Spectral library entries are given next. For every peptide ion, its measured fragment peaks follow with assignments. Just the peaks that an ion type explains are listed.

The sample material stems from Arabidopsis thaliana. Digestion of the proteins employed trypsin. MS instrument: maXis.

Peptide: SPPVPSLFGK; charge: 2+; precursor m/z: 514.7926
productMz = 264.132 | intensity = 0.09 | id = b3-18
productMz = 280.167 | intensity = 0.26 | id = int(PSL-18)
productMz = 282.146 | intensity = 0.17 | id = b3
productMz = 298.176 | intensity = 0.45 | id = int(PSL)
productMz = 351.205 | intensity = 0.61 | id = y3
productMz = 445.245 | intensity = 0.14 | id = int(PSLF)
productMz = 464.283 | intensity = 0.16 | id = y4
productMz = 551.316 | intensity = 0.17 | id = y5
productMz = 648.370 | intensity = 1.00 | id = y6
productMz = 747.440 | intensity = 0.10 | id = y7
productMz = 844.489 | intensity = 0.21 | id = y8
ID confidence: 99%